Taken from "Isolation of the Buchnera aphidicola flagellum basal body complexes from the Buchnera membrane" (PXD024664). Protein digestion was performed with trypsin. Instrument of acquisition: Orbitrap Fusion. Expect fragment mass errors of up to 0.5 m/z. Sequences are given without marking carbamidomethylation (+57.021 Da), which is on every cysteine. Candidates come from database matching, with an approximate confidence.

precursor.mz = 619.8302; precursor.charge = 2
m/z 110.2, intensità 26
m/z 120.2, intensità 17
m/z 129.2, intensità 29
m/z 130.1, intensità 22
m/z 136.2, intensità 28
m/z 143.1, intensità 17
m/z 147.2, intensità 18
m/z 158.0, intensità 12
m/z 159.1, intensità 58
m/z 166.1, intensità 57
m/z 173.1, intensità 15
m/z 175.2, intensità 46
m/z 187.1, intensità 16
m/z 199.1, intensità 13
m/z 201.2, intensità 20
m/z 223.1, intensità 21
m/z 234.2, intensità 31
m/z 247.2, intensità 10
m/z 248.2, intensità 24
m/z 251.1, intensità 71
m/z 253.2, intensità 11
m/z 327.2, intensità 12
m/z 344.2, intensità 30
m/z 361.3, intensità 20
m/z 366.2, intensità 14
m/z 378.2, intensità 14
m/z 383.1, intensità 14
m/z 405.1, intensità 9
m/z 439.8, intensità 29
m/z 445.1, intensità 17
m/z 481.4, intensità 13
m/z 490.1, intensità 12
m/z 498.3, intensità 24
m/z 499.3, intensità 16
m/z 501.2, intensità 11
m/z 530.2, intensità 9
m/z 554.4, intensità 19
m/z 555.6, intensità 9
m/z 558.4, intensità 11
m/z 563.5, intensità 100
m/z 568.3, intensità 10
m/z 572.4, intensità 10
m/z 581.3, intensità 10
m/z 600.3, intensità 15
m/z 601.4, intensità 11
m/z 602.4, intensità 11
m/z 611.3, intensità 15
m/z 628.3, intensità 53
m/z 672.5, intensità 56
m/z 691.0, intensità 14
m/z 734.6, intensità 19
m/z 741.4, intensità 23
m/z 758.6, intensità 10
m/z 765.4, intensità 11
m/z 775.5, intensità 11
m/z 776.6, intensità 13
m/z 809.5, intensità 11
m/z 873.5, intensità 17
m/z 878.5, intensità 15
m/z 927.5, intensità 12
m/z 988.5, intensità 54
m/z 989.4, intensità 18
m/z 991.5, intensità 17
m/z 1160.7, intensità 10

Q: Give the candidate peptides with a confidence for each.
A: IHDDFIHLTK (confidence 99%)

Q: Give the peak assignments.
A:
147.2: y1
248.2: y2
361.3: y3
498.3: y4
873.5: y7
988.5: y8
563.5: y9²⁺
251.1: b2
366.2: b3
628.3: b5
741.4: b6
878.5: b7
991.5: b8
129.2: y1-H2O
344.2: y3-NH3
223.1: a2
600.3: a5
110.2: imm(H)
120.2: imm(F)
989.4: y8 iso1

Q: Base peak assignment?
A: m/z 563.5: y9²⁺, the last 9 residues (HDDFIHLTK), charge 2+.

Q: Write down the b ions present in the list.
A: b2, b3, b5, b6, b7 and b8.

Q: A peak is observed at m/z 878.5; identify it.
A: m/z 878.5 is labelled b7, which refers to the first 7 residues (IHDDFIH), charge 1+.

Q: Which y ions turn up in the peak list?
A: y1, y2, y3, y4, y7, y8 and y9.